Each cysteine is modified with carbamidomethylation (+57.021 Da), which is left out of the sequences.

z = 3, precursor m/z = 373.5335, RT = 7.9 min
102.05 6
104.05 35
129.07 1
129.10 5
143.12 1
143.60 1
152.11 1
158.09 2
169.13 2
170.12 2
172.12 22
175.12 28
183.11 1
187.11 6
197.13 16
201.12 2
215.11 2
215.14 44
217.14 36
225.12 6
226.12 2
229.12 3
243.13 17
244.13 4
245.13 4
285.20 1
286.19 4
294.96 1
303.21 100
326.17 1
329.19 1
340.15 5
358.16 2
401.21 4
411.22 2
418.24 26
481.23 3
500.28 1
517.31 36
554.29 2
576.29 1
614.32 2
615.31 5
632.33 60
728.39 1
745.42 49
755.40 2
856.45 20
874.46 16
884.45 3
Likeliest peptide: MLELDVDKR
Confidence in the match: 0.99
Lower-ranked matches: none close
Mods: none
Monoisotopic mass: 1117.5801 Da
Mass error: -1.3 ppm
Share of listed intensity explained: 86%
Bonds covered: 7 of 8
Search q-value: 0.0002
Precursor neutral mass: 1117.579 Da
Assignments:
102.05 6 imm. E
104.05 35 imm. M
129.07 1 ?
129.10 5 ?
143.12 1 ?
143.60 1 y2-NH3++
152.11 1 ?
158.09 2 y1-NH3
169.13 2 ?
170.12 2 ?
172.12 22 ?
175.12 28 y1
183.11 1 ?
187.11 6 ?
197.13 16 ?
201.12 2 internal LD-CO
215.11 2 ?
215.14 44 internal LE-CO
217.14 36 a2
225.12 6 internal LE-H2O
226.12 2 ?
229.12 3 internal LD
243.13 17 internal LE
244.13 4 ?
245.13 4 b2
285.20 1 y2-H2O
286.19 4 y2-NH3
294.96 1 ?
303.21 100 y2
326.17 1 ?
329.19 1 ?
340.15 5 internal ELD-H2O
358.16 2 internal ELD
401.21 4 y3-NH3
411.22 2 ?
418.24 26 y3
481.23 3 ?
500.28 1 y4-NH3
517.31 36 y4
554.29 2 ?
576.29 1 ?
614.32 2 y5-H2O
615.31 5 y5-NH3
632.33 60 y5
728.39 1 y6-NH3
745.42 49 y6
755.40 2 ?
856.45 20 y7-H2O
874.46 16 y7
884.45 3 ?

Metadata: Proteins were digested with trypsin. MS used: Orbitrap Fusion Lumos.